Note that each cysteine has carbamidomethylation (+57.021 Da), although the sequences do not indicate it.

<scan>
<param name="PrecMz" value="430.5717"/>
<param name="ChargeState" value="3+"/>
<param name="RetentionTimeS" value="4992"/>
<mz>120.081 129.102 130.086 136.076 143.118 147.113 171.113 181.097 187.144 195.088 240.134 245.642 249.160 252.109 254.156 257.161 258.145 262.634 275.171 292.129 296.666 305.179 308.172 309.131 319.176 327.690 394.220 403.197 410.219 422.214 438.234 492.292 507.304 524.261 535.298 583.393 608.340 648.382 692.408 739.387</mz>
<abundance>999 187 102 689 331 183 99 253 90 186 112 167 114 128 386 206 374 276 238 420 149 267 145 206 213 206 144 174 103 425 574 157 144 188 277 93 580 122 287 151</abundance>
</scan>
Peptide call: LGHNLFGIYQK
Confidence: 99%
Close rivals: n/a
Molecular formula: C61H92N16O15 | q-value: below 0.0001
Peak labels: imm F 120.081 | imm Y 136.076 | y5 608.340 | y3 438.234 | b4 422.214 | int(YQ) 292.129 | y2-NH3 258.145 | a2 143.118 | b5 535.298 | y2 275.171 | int(GHN) 309.131 | y2-H2O 257.161 | y1-H2O 129.102 | int(GH) 195.088 | y1 147.113 | b7 739.387 | b3 308.172 | a5 507.304 | a4 394.220 | int(HN) 252.109 | y1-NH3 130.086 | b2 171.113

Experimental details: Experimental condition: organism: human gut microbiota; material: fecal microbes (stool). The enzyme used for digestion was trypsin. Data were collected with HCD fragmentation on Orbitrap Fusion.